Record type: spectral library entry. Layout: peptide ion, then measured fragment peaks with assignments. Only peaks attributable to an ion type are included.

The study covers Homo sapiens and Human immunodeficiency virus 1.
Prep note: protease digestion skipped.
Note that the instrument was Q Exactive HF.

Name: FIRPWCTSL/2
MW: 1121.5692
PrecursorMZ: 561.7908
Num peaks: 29
86.096 100 imm. L/I
112.087 4 imm. R-NH3
120.081 37 imm. F
132.102 58 y1
161.092 4 int(TS-CO)
171.076 5 int(TS-H2O)
189.087 14 int(TS)
201.123 18 y2-H2O
219.134 73 y2
233.165 32 a2
256.145 5 int(PW-CO)
261.160 7 b2
284.140 6 int(PW)
320.182 4 y3
387.148 4 int(PWC)
417.261 29 b3
672.398 12 a5
700.393 27 b5
706.322 5 y6
775.408 12 a6
803.403 37 b6
862.424 14 y7
876.456 22 a7
886.440 25 b7-H2O
904.450 35 b7
963.487 9 a8
973.472 24 b8-H2O
991.482 22 b8
1122.573 94 precursor
Reliability: 99%

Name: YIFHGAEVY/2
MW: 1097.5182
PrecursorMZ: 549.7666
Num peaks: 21
84.045 5 imm. E-H2O
86.097 35 imm. L/I
102.055 4 imm. E
110.071 13 imm. H
120.081 27 imm. F
136.076 82 imm. Y
182.081 100 y1
249.159 14 a2
263.139 2 y2-H2O
277.155 3 b2
281.149 11 y2
285.134 6 int(FH)
395.167 5 int(HGAE)
618.303 4 b5
661.344 3 a6
689.340 9 b6
790.388 5 a7
804.367 2 y7-H2O
818.381 41 b7
889.452 6 a8
917.449 10 b8
Reliability: 99%

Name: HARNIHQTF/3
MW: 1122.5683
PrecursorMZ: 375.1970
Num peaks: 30
84.044 14 imm. Q-NH3
86.097 4 imm. L/I
101.071 17 imm. Q
110.071 35 imm. H
120.081 42 imm. F
166.086 31 y1
209.104 3 b2
212.103 3 int(QT-H2O)
230.113 2 int(QT)
249.123 3 y2-H2O
266.125 2 int(HQ)
267.134 10 y2
365.204 1 b3
377.182 2 y3-H2O
451.252 1 a4
479.247 5 b4
564.337 17 a5
575.305 1 b5-NH3
592.332 21 b5
701.396 100 a6
729.391 83 b6
829.453 15 a7
840.420 4 b7-NH3
857.449 58 b7
930.502 12 a8
940.486 23 b8-H2O
958.496 18 b8
969.487 3 y8-NH3
986.518 1 y8
1123.577 4 precursor
Reliability: 99%